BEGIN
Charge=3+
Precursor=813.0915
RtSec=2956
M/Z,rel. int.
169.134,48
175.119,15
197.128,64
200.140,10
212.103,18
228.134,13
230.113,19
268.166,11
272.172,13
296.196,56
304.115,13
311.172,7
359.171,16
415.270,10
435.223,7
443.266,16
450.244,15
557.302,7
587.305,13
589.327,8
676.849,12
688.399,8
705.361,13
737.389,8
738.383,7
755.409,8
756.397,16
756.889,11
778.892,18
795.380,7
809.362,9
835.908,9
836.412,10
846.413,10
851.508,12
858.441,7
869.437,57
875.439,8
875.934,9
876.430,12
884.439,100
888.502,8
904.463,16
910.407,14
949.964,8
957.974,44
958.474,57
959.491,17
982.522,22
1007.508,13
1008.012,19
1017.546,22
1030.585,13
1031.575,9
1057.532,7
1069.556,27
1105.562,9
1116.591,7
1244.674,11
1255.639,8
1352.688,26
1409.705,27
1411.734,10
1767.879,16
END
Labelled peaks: int PV-CO = 169.134, y1 = 175.119, int PV = 197.128, a3 = 200.140, int PN = 212.103, b3 = 228.134, int PVV = 296.196, int FPN = 359.171, y8++ = 435.223, int PVVF = 443.266, y4 = 450.244, y5 = 587.305, y12++ = 676.849, y13++ = 705.361, y14++ = 778.892, y15++ = 835.908, y15++ 13C = 836.412, y8 = 869.437, y16-H2O++ = 875.439, y16-NH3++ = 875.934, y16-NH3++ 13C = 876.430, y16++ = 884.439, y17++ = 957.974, y17++ 13C = 958.474, y9 = 982.522, y18++ = 1007.508, y18++ 13C = 1008.012, y10 = 1069.556, y20++ = 1105.562, y11 = 1255.639, y12 = 1352.688, y13 = 1409.705, y16 = 1767.879
Call: GGIPVVFPNFGPWSLGPQHGFAR [99%]
Modified residues: none; Molecular formula: C117H165N31O27; Mass error: +1.5 ppm; Share of listed intensity explained: 71%; Neutral mass: 2436.253 Da
Likely also present: GPLLDVAASLGLEIEK, 2+, precursor 812.96. Ions: b3 = 268.166, y8 = 888.502, y10 = 1030.585, y12 = 1244.674

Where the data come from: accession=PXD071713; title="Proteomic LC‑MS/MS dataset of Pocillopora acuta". Biological source: Pocillopora acuta. Recorded for this sample: material: whole larvae (pool of 10); time: stage 4 settler. Cleaved with trypsin. Mass spectrometer Q Exactive HF, fragmentation HCD.